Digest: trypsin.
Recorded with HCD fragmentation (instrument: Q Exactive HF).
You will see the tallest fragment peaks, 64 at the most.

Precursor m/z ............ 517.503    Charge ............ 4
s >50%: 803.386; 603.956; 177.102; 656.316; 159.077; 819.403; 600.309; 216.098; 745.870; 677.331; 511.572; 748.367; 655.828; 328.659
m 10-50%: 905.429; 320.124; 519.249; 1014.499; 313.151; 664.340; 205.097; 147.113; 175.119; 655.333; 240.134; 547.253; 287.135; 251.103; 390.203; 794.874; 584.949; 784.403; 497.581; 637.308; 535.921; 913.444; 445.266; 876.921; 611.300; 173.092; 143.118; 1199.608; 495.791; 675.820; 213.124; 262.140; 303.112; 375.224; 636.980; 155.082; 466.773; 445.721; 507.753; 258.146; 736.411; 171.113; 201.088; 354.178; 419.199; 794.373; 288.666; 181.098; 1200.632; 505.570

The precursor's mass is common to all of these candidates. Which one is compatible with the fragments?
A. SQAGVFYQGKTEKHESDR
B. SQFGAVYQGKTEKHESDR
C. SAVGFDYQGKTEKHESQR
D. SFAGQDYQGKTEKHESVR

Answer C: SAVGFDYQGKTEKHESQR. In terms of matched b and y ions, the counts are 3 for A, 2 for B, 23 for C and 1 for D.

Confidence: 99%
Peaks accounted for: 803.386 = y13++ | 603.956 = y15+++ | 177.102 = int GF-CO | 656.316 = y5 | 159.077 = b2 | 600.309 = y10++ | 216.098 = int SQ | 745.870 = y12++ | 655.828 = y11-NH3++ | 328.659 = y5++ | 905.429 = y15++ | 320.124 = int GFD | 519.249 = y4 | 1014.499 = y8 | 664.340 = y11++ | 205.097 = int GF | 175.119 = y1 | 655.333 = y11-H2O++ | 240.134 = b3-H2O | 794.874 = y13-NH3++ | 584.949 = y14+++ | 784.403 = y6 | 497.581 = y12+++ | 535.921 = y13+++ | 913.444 = y7 | 876.921 = y14++ | 143.118 = int AV-CO | 1199.608 = y10 | 262.140 = y6+++ | 636.980 = y16+++ | 507.753 = y8++ | 258.146 = b3 | 171.113 = int AV | 794.373 = y13-H2O++